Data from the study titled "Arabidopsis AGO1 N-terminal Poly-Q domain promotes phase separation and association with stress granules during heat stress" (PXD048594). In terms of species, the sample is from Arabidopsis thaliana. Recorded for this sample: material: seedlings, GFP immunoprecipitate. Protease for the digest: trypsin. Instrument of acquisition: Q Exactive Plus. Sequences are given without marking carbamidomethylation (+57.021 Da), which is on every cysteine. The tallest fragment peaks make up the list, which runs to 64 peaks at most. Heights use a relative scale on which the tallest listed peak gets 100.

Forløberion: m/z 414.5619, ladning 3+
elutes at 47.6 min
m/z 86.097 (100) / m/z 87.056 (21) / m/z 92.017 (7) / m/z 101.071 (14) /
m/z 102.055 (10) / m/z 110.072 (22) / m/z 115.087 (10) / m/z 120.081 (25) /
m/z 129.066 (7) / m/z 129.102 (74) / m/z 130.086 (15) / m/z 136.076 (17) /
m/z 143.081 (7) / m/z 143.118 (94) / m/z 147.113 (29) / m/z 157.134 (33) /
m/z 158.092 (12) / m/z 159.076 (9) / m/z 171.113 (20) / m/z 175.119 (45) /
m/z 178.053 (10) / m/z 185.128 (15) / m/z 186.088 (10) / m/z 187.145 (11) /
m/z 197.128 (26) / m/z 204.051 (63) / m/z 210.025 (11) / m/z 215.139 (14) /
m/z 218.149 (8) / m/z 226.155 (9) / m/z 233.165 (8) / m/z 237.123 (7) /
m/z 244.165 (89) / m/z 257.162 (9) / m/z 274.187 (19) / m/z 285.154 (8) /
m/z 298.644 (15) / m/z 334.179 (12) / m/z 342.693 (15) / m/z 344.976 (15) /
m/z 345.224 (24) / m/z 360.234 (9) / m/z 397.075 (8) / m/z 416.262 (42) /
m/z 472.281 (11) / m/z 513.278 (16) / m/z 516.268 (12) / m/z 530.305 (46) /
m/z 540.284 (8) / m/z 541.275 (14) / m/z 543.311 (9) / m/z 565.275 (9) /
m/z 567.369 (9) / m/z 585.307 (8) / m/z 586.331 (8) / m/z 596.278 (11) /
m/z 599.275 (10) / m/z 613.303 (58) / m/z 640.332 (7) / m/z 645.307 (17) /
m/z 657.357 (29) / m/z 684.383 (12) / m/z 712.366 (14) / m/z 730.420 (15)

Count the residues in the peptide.
Length: 12 residues.

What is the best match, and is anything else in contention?
STRGPNVNAAVR (prob. 0.99)

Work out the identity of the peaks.
- imm N, 87.06
- y1-NH3, 158.09
- y1, 175.12
- y2-NH3, 257.16
- y2, 274.19
- VNA internal, 285.15
- b6-NH3 2+, 298.64
- y3, 345.22
- y4, 416.26
- y5-NH3, 513.28
- y5, 530.31
- a6, 585.31
- b6-NH3, 596.28
- b6, 613.30
- a7, 684.38
- b7, 712.37

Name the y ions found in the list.
y1, y2, y3, y4 and y5.

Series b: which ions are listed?
b6 and b7.

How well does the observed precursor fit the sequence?
The calculated m/z comes out at 414.5618, for an error of +0.2 ppm.